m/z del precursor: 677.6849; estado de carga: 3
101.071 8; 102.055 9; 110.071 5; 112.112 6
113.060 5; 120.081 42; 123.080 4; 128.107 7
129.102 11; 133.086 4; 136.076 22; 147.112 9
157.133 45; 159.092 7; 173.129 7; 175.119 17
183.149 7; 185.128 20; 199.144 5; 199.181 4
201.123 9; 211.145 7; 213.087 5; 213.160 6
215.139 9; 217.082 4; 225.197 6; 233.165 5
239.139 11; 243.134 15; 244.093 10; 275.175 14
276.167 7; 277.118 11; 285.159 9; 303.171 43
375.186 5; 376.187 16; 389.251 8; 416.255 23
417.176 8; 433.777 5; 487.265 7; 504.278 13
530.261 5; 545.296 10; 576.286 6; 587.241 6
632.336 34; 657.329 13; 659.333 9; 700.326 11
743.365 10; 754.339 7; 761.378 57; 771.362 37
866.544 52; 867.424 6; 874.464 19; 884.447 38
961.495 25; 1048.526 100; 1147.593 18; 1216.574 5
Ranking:
1. AISEQQNLVSSLEQDLTR, 99%
Formula: C84H143N25O33 | Error: +2.4 ppm | Share of listed intensity explained: 56% | Backbone bonds with an ion: 12 of 17 | Protein: Nuclear pore complex protein TPRa (NbTPRa, W6JLY5) | Residues: 1376-1393 | Observed mass: 2030.033 Da | Order not shown by the fragments: A1-I2, S3-N7
Peak annotations:
y9	1048.526
y6	761.378
a2	157.133
b8	884.447
b7	771.362
y5	632.336
y8	961.495
b2	185.128
y7	874.464
y10	1147.593
y1	175.119
LE internal	243.134
y4	504.278
y6-H2O	743.365
QD internal	244.093
IS internal	201.123
LT internal	215.139
imm(E)	102.055
imm(Q)	101.071
y3	389.251
IS-CO internal	173.129
b7-NH3	754.339
y2	276.167
b8-NH3	867.424
LV internal	213.160
SE internal	217.082

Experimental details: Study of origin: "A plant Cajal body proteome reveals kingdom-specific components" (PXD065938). Organism(s): Nicotiana benthamiana. Recorded for this sample: material: leaf nuclear fractions and isolated Cajal bodies; extract: fluorescence-activated sorted nuclei and particles, crosslink reversed; method: label-free, Orbitrap Exploris 480, top20 HCD; pooled peak list. The proteins were cleaved with trypsin. Fragments with a clear isotope pattern were recalculated as singly charged ions.